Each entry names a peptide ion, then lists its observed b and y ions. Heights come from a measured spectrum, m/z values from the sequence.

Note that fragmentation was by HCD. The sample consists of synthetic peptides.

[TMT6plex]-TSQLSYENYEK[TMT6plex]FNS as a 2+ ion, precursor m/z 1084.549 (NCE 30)
331.218;48 b(1)
418.250;39 b(2)
546.308;73 b(3)
659.393;84 b(4)
724.419;58 y(4)
746.425;40 b(5)
853.462;28 y(5)
901.472;91 b(11)^2
909.488;17 b(6)
975.006;82 b(12)^2
1016.525;19 y(6)
1032.028;100 b(13)^2
1038.531;37 b(7)
1130.568;37 y(7)
1152.573;29 b(8)
1259.611;22 y(8)
1315.637;14 b(9)
1422.674;18 y(9)
1444.679;23 b(10)
1509.706;35 y(10)
1622.790;22 y(11)

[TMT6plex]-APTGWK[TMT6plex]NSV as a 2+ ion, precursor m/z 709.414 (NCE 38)
205.118;2 y(2)
301.207;100 b(1)
398.260;3 b(2)
499.308;7 b(3)
550.337;11 b(6)^2
556.329;8 b(4)
559.314;9 y(8)^2
607.358;9 b(7)^2
650.874;9 b(8)^2
676.419;17 y(4)
742.409;7 b(5)
862.498;6 y(5)
919.520;12 y(6)
1020.568;7 y(7)
1117.620;49 y(8)

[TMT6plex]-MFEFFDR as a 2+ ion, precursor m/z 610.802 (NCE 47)
175.119;100 y(1)
290.146;6 y(2)
361.211;34 b(1)
437.214;4 y(3)
508.279;20 b(2)
584.283;9 y(4)
637.322;32 b(3)
713.325;2 y(5)
784.390;5 b(4)
860.394;3 y(6)

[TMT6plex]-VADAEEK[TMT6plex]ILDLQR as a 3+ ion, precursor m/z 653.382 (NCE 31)
175.119;19 y(1)
303.178;1 y(2)
329.239;7 b(1)
400.276;2 b(2)
416.262;50 y(3)
515.303;25 b(3)
531.289;2 y(4)
557.861;9 y(7)^2
586.340;3 b(4)
601.345;14 b(7)^2
622.382;11 y(8)^2
644.373;3 y(5)
657.887;12 b(8)^2
714.429;12 b(9)^2
715.382;6 b(5)
722.422;47 y(10)^2
757.457;2 y(6)
771.943;100 b(10)^2
779.936;3 y(11)^2
815.454;18 y(12)^2
828.485;9 b(11)^2
844.425;3 b(6)
892.514;23 b(12)^2

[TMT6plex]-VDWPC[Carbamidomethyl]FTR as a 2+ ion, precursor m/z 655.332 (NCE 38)
175.119;38 y(1)
276.167;4 y(2)
329.239;18 b(1)
423.235;5 y(3)
444.266;100 b(2)
583.266;2 y(4)
630.345;46 b(3)
680.318;22 y(5)
727.398;2 b(4)
866.398;91 y(6)
887.428;13 b(5)
981.425;13 y(7)
1034.497;3 b(6)
1135.544;5 b(7)

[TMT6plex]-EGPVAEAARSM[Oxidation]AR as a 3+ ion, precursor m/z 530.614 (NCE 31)
175.119;42 y(1)
246.156;7 y(2)
354.185;3 y(6)^2
359.213;20 b(1)
389.703;100 y(7)^2
393.191;1 y(3)
416.234;48 b(2)
454.224;2 y(8)^2
480.223;15 y(4)
513.287;7 b(3)
555.809;25 b(9)^2
587.803;7 y(11)^2
599.325;8 b(10)^2
612.355;63 b(4)
616.314;29 y(12)^2
672.843;15 b(11)^2
683.393;53 b(5)
707.362;8 y(6)
708.361;29 b(12)^2
812.435;75 b(6)
883.472;7 b(7)
954.509;5 b(8)

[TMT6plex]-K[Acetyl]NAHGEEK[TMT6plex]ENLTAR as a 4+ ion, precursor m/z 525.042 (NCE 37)
175.119;8 y(1)
246.156;1 y(2)
257.663;3 b(2)^2
293.182;3 b(3)^2
347.204;4 y(3)
361.711;13 b(4)^2
390.222;7 b(5)^2
400.276;4 b(1)
454.743;6 b(6)^2
460.288;2 y(4)
465.598;4 b(8)^3
504.937;17 y(11)^3
508.612;6 b(9)^3
514.319;25 b(2)
519.264;4 b(7)^2
528.616;1 y(12)^3
530.819;7 y(7)^2
546.626;11 b(10)^3
574.331;5 y(5)
584.321;3 b(11)^3
585.356;31 b(3)
595.341;11 y(8)^2
618.004;2 b(12)^3
641.683;5 b(13)^3
659.862;12 y(9)^2
688.373;100 y(10)^2
703.373;3 y(6)
722.415;1 b(4)
756.902;10 y(11)^2
792.421;1 y(12)^2
849.442;2 y(13)^2

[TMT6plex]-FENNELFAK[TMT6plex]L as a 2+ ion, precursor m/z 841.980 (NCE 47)
377.239;95 b(1)
489.360;39 y(2)
506.281;80 b(2)
560.397;34 y(3)
620.324;54 b(3)
707.465;24 y(4)
734.367;71 b(4)
820.549;9 y(5)
863.410;100 b(5)
976.494;28 b(6)
1123.562;11 b(7)
1194.599;3 b(8)

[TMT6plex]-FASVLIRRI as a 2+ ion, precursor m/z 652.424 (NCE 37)
288.203;20 y(2)
377.239;17 b(1)
444.304;3 y(3)
448.276;14 b(2)
508.826;14 b(7)^2
535.308;9 b(3)
586.877;100 b(8)^2
634.376;15 b(4)
747.460;20 b(5)
856.573;5 y(7)
860.544;14 b(6)
927.610;6 y(8)
1016.645;14 b(7)

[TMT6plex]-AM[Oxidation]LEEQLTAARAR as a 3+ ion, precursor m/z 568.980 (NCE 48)
175.119;100 y(1)
237.151;5 y(4)^2
246.156;35 y(2)
272.669;15 y(5)^2
301.207;100 b(1)
323.193;16 y(6)^2
379.735;12 y(7)^2
402.257;6 y(3)
443.764;19 y(8)^2
448.243;56 b(2)
473.294;8 y(4)
508.286;15 y(9)^2
544.331;21 y(5)
561.327;26 b(3)
572.807;5 y(10)^2
629.349;28 y(11)^2
645.379;35 y(6)
690.369;17 b(4)
758.463;10 y(7)
819.412;7 b(5)
886.522;3 y(8)

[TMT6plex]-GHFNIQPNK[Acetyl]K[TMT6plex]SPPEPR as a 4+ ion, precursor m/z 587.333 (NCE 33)
175.119;2 y(1)
212.629;2 b(2)^2
272.172;32 y(2)
286.163;7 b(3)^2
287.192;1 b(1)
298.164;2 y(5)^2
343.185;100 b(4)^2
399.727;34 b(5)^2
424.251;21 b(2)
463.756;20 b(6)^2
474.275;10 y(10)^3
498.267;2 y(4)
520.309;4 y(7)^2
571.319;6 b(3)
595.320;7 y(5)
605.361;4 y(8)^2
662.383;6 y(9)^2
682.352;3 y(6)
685.362;11 b(4)
687.379;1 y(15)^3
710.909;100 y(10)^2
774.938;9 y(11)^2
798.446;7 b(5)
831.480;4 y(12)^2
888.502;1 y(13)^2
926.505;3 b(6)

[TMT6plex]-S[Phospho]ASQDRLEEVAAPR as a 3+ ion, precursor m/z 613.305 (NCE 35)
175.119;55 y(1)
272.172;25 y(2)
343.209;11 y(3)
397.169;18 b(1)
414.246;31 y(4)
477.716;13 b(6)^2
513.314;46 y(5)
520.796;100 y(9)^2
578.309;14 y(10)^2
598.779;11 b(8)^2
642.357;42 y(6)
663.300;22 b(9)^2
685.855;17 y(12)^2
712.835;21 b(10)^2
721.373;41 y(13)^2
748.353;27 b(11)^2
771.400;31 y(7)
798.323;11 b(5)
884.484;28 y(8)

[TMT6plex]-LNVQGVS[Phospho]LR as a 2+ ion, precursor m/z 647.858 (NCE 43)
175.119;97 y(1)
288.203;26 y(2)
343.254;54 b(1)
457.297;100 b(2)
556.366;46 b(3)
684.424;45 b(4)
741.446;39 b(5)
840.514;4 b(6)

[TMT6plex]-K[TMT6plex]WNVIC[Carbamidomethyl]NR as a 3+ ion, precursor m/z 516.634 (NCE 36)
175.119;52 y(1)
281.642;1 y(4)^2
289.162;8 y(2)
294.218;40 b(1)^2
387.257;18 b(2)^2
444.279;99 b(3)^2
449.193;20 y(3)
493.813;100 b(4)^2
550.355;66 b(5)^2
562.277;34 y(4)
587.428;7 b(1)
630.370;29 b(6)^2
661.345;22 y(5)
687.392;43 b(7)^2
775.388;28 y(6)
887.550;5 b(3)
961.467;41 y(7)
986.619;5 b(4)
1099.703;3 b(5)